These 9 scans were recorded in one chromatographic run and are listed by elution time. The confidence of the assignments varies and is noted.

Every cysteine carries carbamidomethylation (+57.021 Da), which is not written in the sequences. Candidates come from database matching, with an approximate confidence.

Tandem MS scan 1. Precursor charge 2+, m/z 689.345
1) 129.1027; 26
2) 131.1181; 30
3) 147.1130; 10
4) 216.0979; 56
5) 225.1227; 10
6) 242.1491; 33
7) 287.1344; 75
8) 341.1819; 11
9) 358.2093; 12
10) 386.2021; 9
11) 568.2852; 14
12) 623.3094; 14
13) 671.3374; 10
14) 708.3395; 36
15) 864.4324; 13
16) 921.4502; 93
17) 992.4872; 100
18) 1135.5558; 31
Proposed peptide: SGAAVAGGVGGANYAR (confidence 0.90)
PTMs: none
Chemical formula: C57H92N20O20
Monoisotopic mass: 1376.6797 Da
Share of listed intensity explained: 73%
Bonds covered: 6 of 15
Protein match: Killing protein CdzD (cdzD, A0A0H3J1I9)
Peak assignments: y7 708.3395; y9 864.4324; y10 921.4502; y11 992.4872; b3 216.0979; b4 287.1344; b5 386.2021; a5 358.2093; int. AAV 242.1491

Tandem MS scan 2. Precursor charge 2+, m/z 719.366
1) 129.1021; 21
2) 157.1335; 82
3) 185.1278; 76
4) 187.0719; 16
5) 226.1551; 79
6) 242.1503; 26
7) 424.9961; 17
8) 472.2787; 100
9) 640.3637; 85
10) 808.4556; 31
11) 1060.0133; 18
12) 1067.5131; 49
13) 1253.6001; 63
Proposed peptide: LAGEGDSPAPAPKVE (confidence 0.90)
PTMs: none
Chemical formula: C62H100N16O23
Monoisotopic mass: 1436.7147 Da
Share of listed intensity explained: 84%
Bonds covered: 5 of 14
Protein match: Acetyltransferase component of pyruvate dehydrogenase complex (CCNA_01803, A0A0H3C893)
Peak assignments: y4 472.2787; y6 640.3637; y8 808.4556; y13 1253.6001; b2 185.1278; b3 242.1503; a2 157.1335; int. GE 187.0719; int. PK 226.1551

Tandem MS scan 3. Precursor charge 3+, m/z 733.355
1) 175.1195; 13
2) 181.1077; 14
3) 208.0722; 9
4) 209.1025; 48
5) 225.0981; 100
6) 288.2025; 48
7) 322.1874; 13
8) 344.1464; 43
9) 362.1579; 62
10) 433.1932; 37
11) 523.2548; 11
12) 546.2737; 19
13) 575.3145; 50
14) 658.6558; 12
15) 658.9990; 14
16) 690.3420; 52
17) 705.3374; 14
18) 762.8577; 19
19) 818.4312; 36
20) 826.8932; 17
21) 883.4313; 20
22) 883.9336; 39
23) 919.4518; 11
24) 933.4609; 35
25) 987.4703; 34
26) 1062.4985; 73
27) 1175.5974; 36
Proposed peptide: SHHALGAN[Deamidated]SFIEDKDTGELR (confidence 0.98)
PTMs: deamidation on N8
Chemical formula: C93H144N28O34
Monoisotopic mass: 2197.0400 Da
Share of listed intensity explained: 95%
Bonds covered: 14 of 19
Protein match: Large ribosomal subunit protein bL32 (rpmF, B8GW65)
Peak assignments: y1 175.1195; y2 288.2025; y5 575.3145; y6 690.3420; y7 818.4312; y8 933.4609; y9 1062.4985; y10 1175.5974; y12++ 705.3374; y13++ 762.8577; y15++ 826.8932; y16++ 883.4313; y18++ 987.4703; y18+++ 658.6558; b2 225.0981; b3 362.1579; b4 433.1932; b5 546.2737; b3-H2O 344.1464; int. HA-CO 181.1077; int. HA 209.1025; int. HAL 322.1874; y16++ 13C 883.9336

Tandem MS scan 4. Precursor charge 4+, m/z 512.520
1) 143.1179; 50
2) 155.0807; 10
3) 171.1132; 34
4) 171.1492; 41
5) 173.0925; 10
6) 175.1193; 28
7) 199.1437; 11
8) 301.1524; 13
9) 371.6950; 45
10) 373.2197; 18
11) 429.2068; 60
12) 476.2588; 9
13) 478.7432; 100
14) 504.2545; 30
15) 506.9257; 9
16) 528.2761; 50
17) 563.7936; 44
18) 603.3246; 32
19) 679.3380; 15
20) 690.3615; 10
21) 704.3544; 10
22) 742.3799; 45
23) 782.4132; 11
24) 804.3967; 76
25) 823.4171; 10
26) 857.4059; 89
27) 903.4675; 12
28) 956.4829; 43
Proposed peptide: EAALHVSNVAVVDSN[Ammonia-loss]GKPTR (confidence 0.40)
Peak assignments: y1 175.1193; y3 373.2197; y7 742.3799; y7++ 371.6950; y8 857.4059; y8++ 429.2068; y9 956.4829; y9++ 478.7432; y10++ 528.2761; y11++ 563.7936; y16-NH3++ 823.4171; b5-H2O 504.2545; b6-H2O 603.3246; b7-H2O 690.3615; b8-H2O 804.3967; b9-H2O 903.4675; a2 173.0925; int. VA-CO 143.1179; int. VA 171.1132; int. VV-CO 171.1492; int. VV 199.1437; int. VSN 301.1524

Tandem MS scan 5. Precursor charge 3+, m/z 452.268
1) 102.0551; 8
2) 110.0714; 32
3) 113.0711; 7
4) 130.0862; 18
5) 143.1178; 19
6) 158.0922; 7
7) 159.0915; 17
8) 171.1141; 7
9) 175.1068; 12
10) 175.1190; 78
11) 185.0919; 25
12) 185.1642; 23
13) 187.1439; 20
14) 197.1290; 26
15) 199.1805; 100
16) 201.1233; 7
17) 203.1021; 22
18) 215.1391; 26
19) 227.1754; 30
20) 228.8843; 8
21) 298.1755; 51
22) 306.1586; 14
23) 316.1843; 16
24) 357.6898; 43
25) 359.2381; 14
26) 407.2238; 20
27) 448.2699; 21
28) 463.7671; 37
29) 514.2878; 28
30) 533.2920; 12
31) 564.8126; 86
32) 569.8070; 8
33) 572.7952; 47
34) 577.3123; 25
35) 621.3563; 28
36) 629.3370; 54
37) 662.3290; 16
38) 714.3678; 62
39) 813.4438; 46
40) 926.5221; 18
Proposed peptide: ILTTLVHEMK[Methyl]R (confidence 0.85)
PTMs: methylation on K10
Chemical formula: C60H107N17O16S
Monoisotopic mass: 1353.7802 Da
Share of listed intensity explained: 76%
Bonds covered: 9 of 10
Protein match: Acetyl-CoA acetyltransferase (CCNA_00544, A0A0H3C5Q0)
Peak assignments: y1 175.1190; y3 448.2699; y4 577.3123; y5 714.3678; y5++ 357.6898; y6 813.4438; y6++ 407.2238; y7 926.5221; y7++ 463.7671; y8++ 514.2878; y9++ 564.8126; y10++ 621.3563; b2 227.1754; y1-NH3 158.0922; a2 199.1805; int. TT-CO 175.1068; int. TT-H2O 185.0919; int. LT-CO 187.1439; int. LT-H2O 197.1290; int. TT 203.1021; int. LT 215.1391; int. LTT-H2O 298.1755; int. LTT 316.1843; imm. E 102.0551; imm. H 110.0714

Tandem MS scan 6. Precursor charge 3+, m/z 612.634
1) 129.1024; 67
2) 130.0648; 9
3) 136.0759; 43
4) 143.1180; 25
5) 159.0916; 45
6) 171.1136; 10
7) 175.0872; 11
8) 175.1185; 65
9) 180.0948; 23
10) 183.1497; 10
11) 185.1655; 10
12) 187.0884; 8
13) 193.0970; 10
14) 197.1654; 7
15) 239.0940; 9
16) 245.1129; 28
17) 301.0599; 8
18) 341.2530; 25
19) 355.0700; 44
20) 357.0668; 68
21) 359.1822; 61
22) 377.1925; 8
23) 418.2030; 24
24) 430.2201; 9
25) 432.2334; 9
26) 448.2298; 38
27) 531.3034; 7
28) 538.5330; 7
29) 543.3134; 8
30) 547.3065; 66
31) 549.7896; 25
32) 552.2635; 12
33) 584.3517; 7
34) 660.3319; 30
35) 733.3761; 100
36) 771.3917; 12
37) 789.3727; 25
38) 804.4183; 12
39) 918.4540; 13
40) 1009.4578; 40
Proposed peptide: KIVSDGNGM[Oxidation]NAWVAW[Oxidation]R (confidence 0.75)
Peak assignments: y1 175.1185; y2 377.1925; y3 448.2298; y4 547.3065; y5 733.3761; y6 804.4183; y7 918.4540; b3 341.2530; b5 543.3134; b8 771.3917; b11++ 552.2635; y2-H2O 359.1822; y3-H2O 430.2201; imm. W 159.0916

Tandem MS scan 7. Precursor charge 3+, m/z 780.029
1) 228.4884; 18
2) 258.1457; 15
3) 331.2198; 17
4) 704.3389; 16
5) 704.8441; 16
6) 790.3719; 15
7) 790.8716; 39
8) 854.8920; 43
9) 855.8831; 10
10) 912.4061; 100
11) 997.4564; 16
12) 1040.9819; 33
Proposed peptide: SGLSGLN[Deamidated]EGDQVAYELEEDRR (confidence 0.85)
PTMs: deamidation on N7
Chemical formula: C96H152N28O40
Monoisotopic mass: 2337.0721 Da
Share of listed intensity explained: 75%
Bonds covered: 7 of 20
Protein match: Cold shock protein (cspC, D9HP82)
Peak assignments: y2 331.2198; y5 704.3389; y13++ 790.3719; y14++ 854.8920; y15++ 912.4061; y17++ 997.4564; y18++ 1040.9819; b3 258.1457

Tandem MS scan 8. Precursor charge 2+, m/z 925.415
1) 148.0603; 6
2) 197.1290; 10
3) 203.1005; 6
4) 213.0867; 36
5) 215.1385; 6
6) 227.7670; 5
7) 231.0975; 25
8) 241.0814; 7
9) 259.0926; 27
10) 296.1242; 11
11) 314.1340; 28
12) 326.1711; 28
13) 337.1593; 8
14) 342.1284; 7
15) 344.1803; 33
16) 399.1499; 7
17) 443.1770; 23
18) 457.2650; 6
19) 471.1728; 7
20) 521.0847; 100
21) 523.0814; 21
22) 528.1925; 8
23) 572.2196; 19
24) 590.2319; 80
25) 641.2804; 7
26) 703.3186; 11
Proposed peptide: LTEIYGPDEELPDTEE (confidence 0.90)
PTMs: none
Chemical formula: C80H120N16O34
Monoisotopic mass: 1848.8153 Da
Share of listed intensity explained: 71%
Bonds covered: 6 of 15
Protein match: DNA-directed RNA polymerase subunit beta (rpoB, B8GZW7)
Peak assignments: y1 148.0603; y5 590.2319; y6 703.3186; b2 215.1385; b3 344.1803; b4 457.2650; y2-H2O 259.0926; y5-H2O 572.2196; b2-H2O 197.1290; b3-H2O 326.1711; int. TE-CO 203.1005; int. PD 213.0867; int. TE 231.0975; int. PDT-H2O 296.1242; int. PDT 314.1340; int. PDE 342.1284; int. GPDE 399.1499; int. PDTE 443.1770; int. PDEE 471.1728

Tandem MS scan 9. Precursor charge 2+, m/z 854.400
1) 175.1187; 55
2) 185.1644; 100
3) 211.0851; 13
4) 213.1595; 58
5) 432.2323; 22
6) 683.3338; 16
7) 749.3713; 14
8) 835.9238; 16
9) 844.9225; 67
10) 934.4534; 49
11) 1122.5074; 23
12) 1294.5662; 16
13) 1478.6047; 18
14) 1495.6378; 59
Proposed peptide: IVSDGNGMNAW[Dioxidation]VAWR (confidence 0.35)
Peak assignments: y1 175.1187; y3 432.2323; y5 749.3713; y7 934.4534; y9 1122.5074; y13 1495.6378; b2 213.1595; y13-NH3 1478.6047; a2 185.1644

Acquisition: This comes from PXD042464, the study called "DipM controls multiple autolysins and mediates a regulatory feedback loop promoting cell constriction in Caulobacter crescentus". Source organism: Caulobacter vibrioides. Sample details: strain: NA1000 derivative; material: cells; extract: anti-FLAG co-immunoprecipitation after formaldehyde crosslinking. Proteolysis was carried out with trypsin. Fragmentation: HCD; instrument: Q Exactive Plus.